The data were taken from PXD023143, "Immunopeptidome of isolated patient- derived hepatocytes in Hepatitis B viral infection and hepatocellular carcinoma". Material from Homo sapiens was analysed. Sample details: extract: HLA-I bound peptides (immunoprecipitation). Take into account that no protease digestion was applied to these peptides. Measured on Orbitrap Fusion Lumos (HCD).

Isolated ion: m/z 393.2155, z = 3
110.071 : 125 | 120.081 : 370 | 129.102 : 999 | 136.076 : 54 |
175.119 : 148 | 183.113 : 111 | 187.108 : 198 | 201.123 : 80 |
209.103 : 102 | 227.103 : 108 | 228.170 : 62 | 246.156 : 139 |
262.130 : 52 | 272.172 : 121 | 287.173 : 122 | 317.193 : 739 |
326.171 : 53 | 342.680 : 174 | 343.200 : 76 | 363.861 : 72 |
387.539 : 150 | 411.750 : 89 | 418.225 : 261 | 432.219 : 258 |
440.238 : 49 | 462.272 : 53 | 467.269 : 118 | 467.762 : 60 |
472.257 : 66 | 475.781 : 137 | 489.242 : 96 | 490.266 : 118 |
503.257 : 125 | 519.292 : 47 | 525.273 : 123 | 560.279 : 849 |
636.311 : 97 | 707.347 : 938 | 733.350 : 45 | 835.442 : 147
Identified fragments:
246.156  y2
317.193  y3
432.219  y4
503.257  y5
560.279  y6
707.347  y7
835.442  y8
418.225  y8++
467.762  y9++
525.273  y10++
343.200  b3
227.103  b2-NH3
326.171  b3-NH3
387.539  precursor-NH3+++
228.170  int(VK)
490.266  int(DVKF)
120.081  immonium F
Proposed sequence: KDVKFGADARA
Confidence: 99%
PTMs: none; Elemental formula: C51H84N16O16; Backbone bonds with an ion: 9 of 10; Protein: 60 kDa heat shock protein, mitochondrial (HSPD1, P10809); Taxon: Homo sapiens; Measured neutral mass: 1176.625 Da